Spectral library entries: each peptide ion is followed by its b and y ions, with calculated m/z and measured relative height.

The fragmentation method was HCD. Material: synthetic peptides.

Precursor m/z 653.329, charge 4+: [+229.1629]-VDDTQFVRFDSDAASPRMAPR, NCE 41
  m/z 172.108 (I=2) y3^2+
  m/z 175.119 (I=44) y1
  m/z 272.172 (I=24) y2
  m/z 329.239 (I=16) b1
  m/z 343.209 (I=13) y3
  m/z 364.205 (I=17) y6^2+
  m/z 407.721 (I=4) y7^2+
  m/z 443.240 (I=2) y8^2+
  m/z 444.266 (I=27) b2
  m/z 474.249 (I=29) y4
  m/z 478.758 (I=100) y9^2+
  m/z 536.272 (I=3) y10^2+
  m/z 559.292 (I=68) b3
  m/z 579.788 (I=29) y11^2+
  m/z 595.822 (I=6) b8^2+
  m/z 637.301 (I=10) y12^2+
  m/z 660.340 (I=17) b4
  m/z 669.356 (I=2) b9^2+
  m/z 684.674 (I=16) y18^3+
  m/z 710.836 (I=15) y13^2+
  m/z 713.022 (I=4) b17^3+
  m/z 723.016 (I=5) y19^3+
  m/z 726.870 (I=18) b10^2+
  m/z 761.359 (I=7) y20^3+
  m/z 770.386 (I=8) b11^2+
  m/z 780.381 (I=11) b19^3+
  m/z 788.399 (I=25) b5
  m/z 812.732 (I=3) b20^3+
  m/z 814.435 (I=2) y7
  m/z 827.899 (I=54) b12^2+
  m/z 863.418 (I=11) b13^2+
  m/z 898.936 (I=6) b14^2+
  m/z 935.467 (I=8) b6
  m/z 1034.536 (I=3) b7
  m/z 1141.535 (I=3) y20^2+

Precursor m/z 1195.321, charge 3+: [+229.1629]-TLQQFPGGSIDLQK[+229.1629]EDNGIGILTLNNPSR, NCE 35
  m/z 175.119 (I=20) y1
  m/z 331.218 (I=47) b1
  m/z 359.204 (I=27) y3
  m/z 444.302 (I=47) b2
  m/z 473.247 (I=13) y4
  m/z 572.361 (I=60) b3
  m/z 587.290 (I=20) y5
  m/z 700.419 (I=100) b4
  m/z 801.421 (I=20) y7
  m/z 847.488 (I=100) b5
  m/z 914.505 (I=27) y8
  m/z 985.547 (I=13) y16^2+
  m/z 986.567 (I=7) b14^2+
  m/z 1049.576 (I=7) y17^2+
  m/z 1051.088 (I=7) b15^2+
  m/z 1084.611 (I=33) y10
  m/z 1106.118 (I=67) y18^2+
  m/z 1108.602 (I=40) b16^2+
  m/z 1145.615 (I=7) b9
  m/z 1163.632 (I=27) y19^2+
  m/z 1165.623 (I=13) b17^2+
  m/z 1194.134 (I=7) b18^2+
  m/z 1197.695 (I=7) y11
  m/z 1250.676 (I=7) b19^2+
  m/z 1254.716 (I=33) y12
  m/z 1258.699 (I=7) b10
  m/z 1279.187 (I=13) b20^2+
  m/z 1292.201 (I=7) y22^2+
  m/z 1320.711 (I=13) y23^2+
  m/z 1335.729 (I=7) b21^2+
  m/z 1368.759 (I=80) y13
  m/z 1369.238 (I=67) y24^2+
  m/z 1373.726 (I=33) b11
  m/z 1442.772 (I=20) y25^2+
  m/z 1483.786 (I=27) y14
  m/z 1612.829 (I=20) y15

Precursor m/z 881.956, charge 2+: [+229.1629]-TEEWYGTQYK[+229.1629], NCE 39
  m/z 331.218 (I=26) b1
  m/z 376.276 (I=64) y1
  m/z 460.260 (I=46) b2
  m/z 539.339 (I=50) y2
  m/z 589.303 (I=100) b3
  m/z 667.398 (I=23) y3
  m/z 768.445 (I=11) y4
  m/z 775.382 (I=50) b4
  m/z 825.467 (I=45) y5
  m/z 938.446 (I=25) b5
  m/z 988.530 (I=27) y6
  m/z 995.467 (I=16) b6
  m/z 1096.515 (I=11) b7
  m/z 1174.609 (I=10) y7
  m/z 1224.573 (I=8) b8

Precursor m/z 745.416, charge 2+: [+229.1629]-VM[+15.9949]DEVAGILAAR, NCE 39
  m/z 175.119 (I=100) y1
  m/z 246.156 (I=11) y2
  m/z 317.193 (I=14) y3
  m/z 329.239 (I=91) b1
  m/z 430.277 (I=18) y4
  m/z 476.274 (I=7) b2
  m/z 543.361 (I=7) y5
  m/z 591.301 (I=16) b3
  m/z 600.383 (I=20) y6
  m/z 671.420 (I=25) y7
  m/z 720.344 (I=14) b4
  m/z 770.488 (I=32) y8
  m/z 819.412 (I=9) b5
  m/z 890.449 (I=5) b6
  m/z 899.531 (I=80) y9
  m/z 947.471 (I=34) b7
  m/z 1014.558 (I=23) y10
  m/z 1060.555 (I=14) b8
  m/z 1173.639 (I=2) b9
  m/z 1315.713 (I=2) b11

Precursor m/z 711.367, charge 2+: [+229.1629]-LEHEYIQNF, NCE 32
  m/z 166.086 (I=8) y1
  m/z 280.129 (I=7) y2
  m/z 343.254 (I=3) b1
  m/z 369.703 (I=86) b4^2+
  m/z 408.188 (I=4) y3
  m/z 451.234 (I=100) b5^2+
  m/z 472.297 (I=15) b2
  m/z 507.777 (I=26) b6^2+
  m/z 571.806 (I=24) b7^2+
  m/z 609.356 (I=26) b3
  m/z 628.827 (I=6) b8^2+
  m/z 738.398 (I=68) b4
  m/z 901.462 (I=67) b5
  m/z 1014.546 (I=36) b6
  m/z 1142.604 (I=10) b7

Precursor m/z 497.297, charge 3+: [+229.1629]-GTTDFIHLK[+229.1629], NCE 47
  m/z 287.192 (I=4) b1
  m/z 313.713 (I=4) y3^2+
  m/z 376.276 (I=39) y1
  m/z 388.239 (I=6) b2
  m/z 489.287 (I=6) b3
  m/z 489.360 (I=33) y2
  m/z 604.314 (I=100) b4
  m/z 626.419 (I=7) y3
  m/z 751.382 (I=12) b5
  m/z 864.466 (I=2) b6

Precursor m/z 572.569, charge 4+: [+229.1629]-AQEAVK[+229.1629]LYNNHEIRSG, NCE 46
  m/z 163.071 (I=6) y2
  m/z 301.207 (I=35) b1
  m/z 319.172 (I=16) y3
  m/z 349.683 (I=14) y6^2+
  m/z 429.266 (I=42) b2
  m/z 432.257 (I=73) y4
  m/z 543.340 (I=100) b6^2+
  m/z 558.308 (I=74) b3
  m/z 561.299 (I=59) y5
  m/z 599.882 (I=24) b7^2+
  m/z 629.346 (I=57) b4
  m/z 698.358 (I=18) y6
  m/z 728.414 (I=21) b5
  m/z 738.435 (I=9) b9^2+
  m/z 780.428 (I=3) y11^2+
  m/z 795.456 (I=5) b10^2+
  m/z 812.401 (I=7) y7
  m/z 926.444 (I=10) y8
  m/z 1089.507 (I=5) y9
  m/z 1202.591 (I=3) y10

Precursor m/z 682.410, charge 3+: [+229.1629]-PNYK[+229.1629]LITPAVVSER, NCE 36
  m/z 175.119 (I=100) y1
  m/z 391.194 (I=9) y3
  m/z 441.266 (I=9) b2
  m/z 481.297 (I=39) b4^2+
  m/z 490.262 (I=9) y4
  m/z 537.839 (I=58) b5^2+
  m/z 589.330 (I=6) y5
  m/z 594.381 (I=56) b6^2+
  m/z 604.329 (I=6) b3
  m/z 644.905 (I=57) b7^2+
  m/z 660.367 (I=9) y6
  m/z 721.451 (I=6) y11^2+
  m/z 728.950 (I=55) b9^2+
  m/z 757.420 (I=61) y7
  m/z 778.484 (I=27) b10^2+
  m/z 802.982 (I=10) y12^2+
  m/z 828.018 (I=13) b11^2+
  m/z 858.468 (I=31) y8
  m/z 871.534 (I=4) b12^2+
  m/z 936.056 (I=12) b13^2+
  m/z 971.552 (I=25) y9
  m/z 1084.636 (I=18) y10

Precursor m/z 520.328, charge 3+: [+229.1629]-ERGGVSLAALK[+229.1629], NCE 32
  m/z 245.184 (I=6) y2^2+
  m/z 258.161 (I=6) b2^2+
  m/z 280.702 (I=3) y3^2+
  m/z 286.671 (I=2) b3^2+
  m/z 315.182 (I=3) b4^2+
  m/z 316.221 (I=1) y4^2+
  m/z 359.213 (I=2) b1
  m/z 364.716 (I=5) b5^2+
  m/z 376.276 (I=75) y1
  m/z 408.232 (I=34) b6^2+
  m/z 464.774 (I=50) b7^2+
  m/z 489.360 (I=71) y2
  m/z 500.293 (I=100) b8^2+
  m/z 515.314 (I=5) b2
  m/z 535.811 (I=74) b9^2+
  m/z 560.397 (I=82) y3
  m/z 592.353 (I=25) b10^2+
  m/z 600.885 (I=6) y10^2+
  m/z 631.434 (I=63) y4
  m/z 728.425 (I=4) b5
  m/z 744.518 (I=11) y5
  m/z 815.457 (I=12) b6
  m/z 831.550 (I=5) y6
  m/z 928.541 (I=11) b7
  m/z 930.619 (I=1) y7
  m/z 999.578 (I=9) b8
  m/z 1044.661 (I=3) y9
  m/z 1070.616 (I=12) b9
  m/z 1183.700 (I=5) b10

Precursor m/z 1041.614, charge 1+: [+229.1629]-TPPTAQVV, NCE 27
  m/z 331.218 (I=12) b1
  m/z 614.351 (I=1) y6
  m/z 626.371 (I=4) b4
  m/z 697.408 (I=8) b5
  m/z 711.404 (I=100) y7
  m/z 825.467 (I=12) b6
  m/z 924.535 (I=14) b7

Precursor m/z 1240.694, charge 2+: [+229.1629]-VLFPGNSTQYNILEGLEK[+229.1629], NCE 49
  m/z 329.239 (I=100) b1
  m/z 376.276 (I=16) y1
  m/z 442.323 (I=53) b2
  m/z 505.318 (I=6) y2
  m/z 589.391 (I=22) b3
  m/z 618.402 (I=2) y3
  m/z 675.424 (I=6) y4
  m/z 743.465 (I=3) b5
  m/z 804.466 (I=3) y5
  m/z 857.508 (I=3) b6
  m/z 917.551 (I=3) y6
  m/z 944.540 (I=1) b7

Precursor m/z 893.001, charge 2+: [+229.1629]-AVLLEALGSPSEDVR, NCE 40
  m/z 175.119 (I=31) y1
  m/z 274.187 (I=100) y2
  m/z 301.207 (I=55) b1
  m/z 389.214 (I=6) y3
  m/z 400.276 (I=51) b2
  m/z 513.360 (I=39) b3
  m/z 626.444 (I=18) b4
  m/z 702.342 (I=6) y6
  m/z 755.486 (I=24) b5
  m/z 789.374 (I=2) y7
  m/z 826.524 (I=15) b6
  m/z 846.395 (I=5) y8
  m/z 939.608 (I=3) b7
  m/z 959.479 (I=3) y9
  m/z 996.629 (I=3) b8
  m/z 1030.516 (I=7) y10
  m/z 1083.661 (I=1) b9
  m/z 1159.559 (I=4) y11
  m/z 1272.643 (I=3) y12
  m/z 1385.727 (I=3) y13
  m/z 1484.796 (I=2) y14